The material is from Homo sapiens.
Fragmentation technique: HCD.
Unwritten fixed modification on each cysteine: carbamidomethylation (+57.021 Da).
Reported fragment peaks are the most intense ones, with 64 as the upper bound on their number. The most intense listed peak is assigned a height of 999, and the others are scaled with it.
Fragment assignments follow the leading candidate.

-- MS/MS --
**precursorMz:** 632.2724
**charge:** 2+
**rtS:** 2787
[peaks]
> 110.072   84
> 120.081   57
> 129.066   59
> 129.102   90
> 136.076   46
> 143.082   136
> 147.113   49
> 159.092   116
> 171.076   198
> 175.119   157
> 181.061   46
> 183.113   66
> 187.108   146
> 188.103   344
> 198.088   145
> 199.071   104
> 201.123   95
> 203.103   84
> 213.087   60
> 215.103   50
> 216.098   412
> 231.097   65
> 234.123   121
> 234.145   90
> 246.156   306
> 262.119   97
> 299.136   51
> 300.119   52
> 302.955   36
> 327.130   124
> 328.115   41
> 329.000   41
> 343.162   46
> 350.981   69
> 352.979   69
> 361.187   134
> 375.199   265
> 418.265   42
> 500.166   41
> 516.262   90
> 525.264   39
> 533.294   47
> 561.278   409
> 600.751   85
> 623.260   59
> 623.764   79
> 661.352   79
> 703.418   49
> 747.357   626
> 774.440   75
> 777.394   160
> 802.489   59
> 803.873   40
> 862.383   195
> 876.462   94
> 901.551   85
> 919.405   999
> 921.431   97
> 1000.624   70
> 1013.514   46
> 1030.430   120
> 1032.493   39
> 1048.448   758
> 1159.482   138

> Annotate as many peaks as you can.
y1 at 175.119, y2 at 246.156, y3 at 375.199, y4 at 561.278, y5 at 747.357, y6 at 862.383, y7 at 919.405, y8 at 1048.448, b2 at 216.098, y8-H2O at 1030.430, b2-H2O at 198.088, b2-NH3 at 199.071, b3-H2O at 327.130, b3-NH3 at 328.115, b5-NH3 at 500.166, a2 at 188.103, precursor-NH3++ at 623.764, int TE-CO at 203.103, int TE-H2O at 213.087, int TE at 231.097, W immonium at 159.092

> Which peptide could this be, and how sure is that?
NTEGDWWEAR (confidence 0.99)